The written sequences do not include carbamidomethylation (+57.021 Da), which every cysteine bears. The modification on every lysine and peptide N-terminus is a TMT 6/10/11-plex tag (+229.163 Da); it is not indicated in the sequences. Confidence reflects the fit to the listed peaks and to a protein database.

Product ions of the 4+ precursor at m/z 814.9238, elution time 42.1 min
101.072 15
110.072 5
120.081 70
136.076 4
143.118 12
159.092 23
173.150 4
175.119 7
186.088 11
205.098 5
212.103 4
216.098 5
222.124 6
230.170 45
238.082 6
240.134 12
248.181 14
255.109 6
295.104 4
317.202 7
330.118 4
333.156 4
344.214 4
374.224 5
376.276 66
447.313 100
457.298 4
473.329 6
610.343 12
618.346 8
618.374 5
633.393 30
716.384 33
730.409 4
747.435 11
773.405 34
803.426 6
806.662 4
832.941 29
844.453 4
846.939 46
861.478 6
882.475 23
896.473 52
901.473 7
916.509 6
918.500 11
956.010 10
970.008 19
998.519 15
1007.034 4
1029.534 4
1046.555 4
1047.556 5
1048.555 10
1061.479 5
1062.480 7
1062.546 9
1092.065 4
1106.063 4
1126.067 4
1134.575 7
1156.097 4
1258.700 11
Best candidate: SGPFGQIFRPDNFVFGQSGAGNNWAK
Confidence: high
Formula: C144[13C]8H220N38[15N]2O40
Calculated mass: 3255.6620 Da
Bonds covered: 21 of 25
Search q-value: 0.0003
Neutral mass: 3255.666 Da
Order not shown by the fragments: P3-F4, G5-Q6, F8-R9, P10-D11
Assigned peaks:
376.28: y1
447.31: y2
633.39: y3
747.44: y4
861.48: y5
918.50: y6
1046.56: y8
317.20: b1
374.22: b2
618.35: b4
803.43: b6
916.51: b7
610.34: b9++
716.38: b11++
773.41: b12++
846.94: b13++
896.47: b14++
970.01: b15++
998.52: b16++
1062.55: b17++
1106.06: b18++
1134.58: b19++
730.41: y4-NH3
844.45: y5-NH3
901.47: y6-NH3
1029.53: y8-NH3
1126.07: b19-NH3++
186.09: internal GQ
205.10: internal FG
216.10: internal QS
333.16: internal FGQ
101.07: immonium Q
120.08: immonium F
159.09: immonium W
230.17: cleaved tag
1047.56: y8 13C

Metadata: Species sampled: Homo sapiens. The digesting enzyme was trypsin. Ions fragmented via HCD.